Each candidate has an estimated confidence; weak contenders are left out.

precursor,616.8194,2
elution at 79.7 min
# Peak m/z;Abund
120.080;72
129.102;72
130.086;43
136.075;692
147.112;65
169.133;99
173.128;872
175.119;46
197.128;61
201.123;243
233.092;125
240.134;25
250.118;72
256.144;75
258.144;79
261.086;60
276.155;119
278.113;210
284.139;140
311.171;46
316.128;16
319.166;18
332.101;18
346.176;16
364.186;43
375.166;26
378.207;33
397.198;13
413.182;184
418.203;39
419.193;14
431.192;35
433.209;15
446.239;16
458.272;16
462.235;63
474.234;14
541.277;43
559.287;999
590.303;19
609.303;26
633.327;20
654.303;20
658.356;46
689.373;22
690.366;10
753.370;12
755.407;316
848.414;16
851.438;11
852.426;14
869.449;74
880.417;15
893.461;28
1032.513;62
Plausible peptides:
- SIYNPVPWEK (prob. 0.99)
Modifications: none; Calculated monoisotopic mass: 1231.6237 Da; Error: +0.4 ppm; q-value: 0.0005; Precursor neutral mass: 1231.624 Da; Cleavage: one end was not made by the enzyme; Stretches of unproven order: S1-I2
Fragment ions: 129.102 y1-18 | 130.086 y1-17 | 136.075 Imm-Y | 147.112 y1 | 169.133 internal PV-28 | 173.128 a2 | 197.128 internal PV | 201.123 b2 | 250.118 internal YN-28 | 256.144 internal PW-28 | 258.144 y2-18 | 276.155 y2 | 278.113 internal YN | 284.139 internal PW | 311.171 internal NPV | 316.128 internal WE | 346.176 b3-18 | 364.186 b3 | 375.166 internal YNP | 378.207 y6^2 | 413.182 internal PWE | 462.235 y3 | 474.234 internal YNPV | 541.277 y4-18 | 559.287 y4 | 609.303 internal PVPWE | 658.356 y5 | 755.407 y6 | 851.438 y7-18 | 852.426 y7-17 | 869.449 y7 | 1032.513 y8

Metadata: The study's record names Homo sapiens and Mus musculus. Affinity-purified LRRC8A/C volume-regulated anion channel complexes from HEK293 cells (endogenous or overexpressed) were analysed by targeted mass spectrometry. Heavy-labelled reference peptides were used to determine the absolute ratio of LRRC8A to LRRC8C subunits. Proteolysis: trypsin. Spectra were acquired on Orbitrap Exploris 480.